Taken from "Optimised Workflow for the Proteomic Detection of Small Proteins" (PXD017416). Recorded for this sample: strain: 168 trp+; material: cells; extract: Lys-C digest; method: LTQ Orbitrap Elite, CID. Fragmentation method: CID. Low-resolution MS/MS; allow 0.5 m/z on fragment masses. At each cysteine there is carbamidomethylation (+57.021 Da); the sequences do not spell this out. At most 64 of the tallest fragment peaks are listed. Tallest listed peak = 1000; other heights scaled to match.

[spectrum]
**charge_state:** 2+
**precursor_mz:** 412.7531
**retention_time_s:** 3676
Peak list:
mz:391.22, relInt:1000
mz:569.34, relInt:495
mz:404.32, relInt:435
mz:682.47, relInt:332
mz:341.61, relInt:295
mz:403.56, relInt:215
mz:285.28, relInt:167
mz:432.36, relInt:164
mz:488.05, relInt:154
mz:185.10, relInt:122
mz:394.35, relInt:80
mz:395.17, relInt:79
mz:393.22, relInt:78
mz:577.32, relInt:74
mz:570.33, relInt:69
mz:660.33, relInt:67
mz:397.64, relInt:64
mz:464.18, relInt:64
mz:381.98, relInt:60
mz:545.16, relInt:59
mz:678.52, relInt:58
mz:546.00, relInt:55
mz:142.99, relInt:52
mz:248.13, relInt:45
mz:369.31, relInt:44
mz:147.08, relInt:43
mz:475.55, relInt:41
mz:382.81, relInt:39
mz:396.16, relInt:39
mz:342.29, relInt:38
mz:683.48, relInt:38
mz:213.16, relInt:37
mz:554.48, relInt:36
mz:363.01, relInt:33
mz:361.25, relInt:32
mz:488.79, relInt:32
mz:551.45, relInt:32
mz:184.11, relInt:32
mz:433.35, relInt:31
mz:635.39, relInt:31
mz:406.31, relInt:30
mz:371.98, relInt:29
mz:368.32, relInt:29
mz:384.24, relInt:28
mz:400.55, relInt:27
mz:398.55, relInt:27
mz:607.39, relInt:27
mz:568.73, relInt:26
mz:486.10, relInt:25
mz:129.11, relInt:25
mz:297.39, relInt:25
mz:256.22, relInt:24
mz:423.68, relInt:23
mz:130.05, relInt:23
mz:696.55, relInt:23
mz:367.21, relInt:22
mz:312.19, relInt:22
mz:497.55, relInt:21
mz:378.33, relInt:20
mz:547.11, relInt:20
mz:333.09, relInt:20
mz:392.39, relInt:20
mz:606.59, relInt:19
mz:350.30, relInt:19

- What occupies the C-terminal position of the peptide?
  K = lysine.

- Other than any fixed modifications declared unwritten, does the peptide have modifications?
  Yes. To report: carbamylation on the N-terminus.

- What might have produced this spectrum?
  1. (+43.01)-VIHALTK, strong

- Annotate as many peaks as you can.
  129.11 = y1-H2O | 142.99 = b1 | 147.08 = y1 | 248.13 = y2 | 256.22 = b2 | 285.28 = y5²⁺ | 341.61 = y6²⁺ | 361.25 = y3 | 393.22 = b3 | 403.56 = prec-H2O²⁺ | 432.36 = y4 | 433.35 = y4 M+1 | 464.18 = b4 | 569.34 = y5 | 570.33 = y5 M+1 | 577.32 = b5 | 660.33 = b6-H2O | 682.47 = y6 | 683.48 = y6 M+1

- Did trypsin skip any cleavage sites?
  There are none.

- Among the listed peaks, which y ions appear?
  y1, y2, y3, y4, y5 and y6.

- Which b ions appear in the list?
  b1, b2, b3, b4 and b5.

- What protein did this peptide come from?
  Transaldolase (tal, P19669), residues 189 to 195.